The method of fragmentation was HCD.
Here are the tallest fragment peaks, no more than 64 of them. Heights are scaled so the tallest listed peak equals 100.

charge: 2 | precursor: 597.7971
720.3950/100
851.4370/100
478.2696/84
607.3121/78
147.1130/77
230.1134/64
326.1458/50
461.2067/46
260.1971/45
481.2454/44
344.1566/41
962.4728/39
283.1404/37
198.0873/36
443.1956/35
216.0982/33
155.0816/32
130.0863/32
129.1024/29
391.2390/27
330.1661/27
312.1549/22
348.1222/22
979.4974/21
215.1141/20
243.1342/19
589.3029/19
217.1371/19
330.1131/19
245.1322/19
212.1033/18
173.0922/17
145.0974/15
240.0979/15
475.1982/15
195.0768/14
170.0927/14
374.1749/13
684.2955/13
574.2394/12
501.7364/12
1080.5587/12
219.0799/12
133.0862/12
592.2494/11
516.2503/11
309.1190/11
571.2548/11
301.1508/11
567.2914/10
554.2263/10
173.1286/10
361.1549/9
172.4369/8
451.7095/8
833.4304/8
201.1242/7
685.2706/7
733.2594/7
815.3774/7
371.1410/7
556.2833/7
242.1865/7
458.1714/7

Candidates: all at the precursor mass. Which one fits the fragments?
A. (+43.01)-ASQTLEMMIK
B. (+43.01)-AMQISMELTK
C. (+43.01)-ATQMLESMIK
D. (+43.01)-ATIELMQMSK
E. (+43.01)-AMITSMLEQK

Pick C, (+43.01)-ATQMLESMIK.

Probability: 99%
Labelled peaks: {"147.1130": "y1", "260.1971": "y2", "391.2390": "y3", "478.2696": "y4", "607.3121": "y5", "720.3950": "y6", "851.4370": "y7", "979.4974": "y8", "216.0982": "b2", "344.1566": "b3", "475.1982": "b4", "129.1024": "y1-18", "130.0863": "y1-17", "242.1865": "y2-18", "589.3029": "y5-18", "833.4304": "y7-18", "962.4728": "y8-17", "481.2454": "y8-18^2", "198.0873": "b2-18", "326.1458": "b3-18", "458.1714": "b4-17", "571.2548": "b5-17", "212.1033": "internal TQ-18", "217.1371": "internal ML-28", "219.0799": "internal SM", "230.1134": "internal TQ", "243.1342": "internal LE", "245.1322": "internal ML", "312.1549": "internal LES-18", "330.1131": "internal ESM-18", "330.1661": "internal LES", "348.1222": "internal ESM", "361.1549": "internal TQM", "374.1749": "internal MLE", "461.2067": "internal MLES"}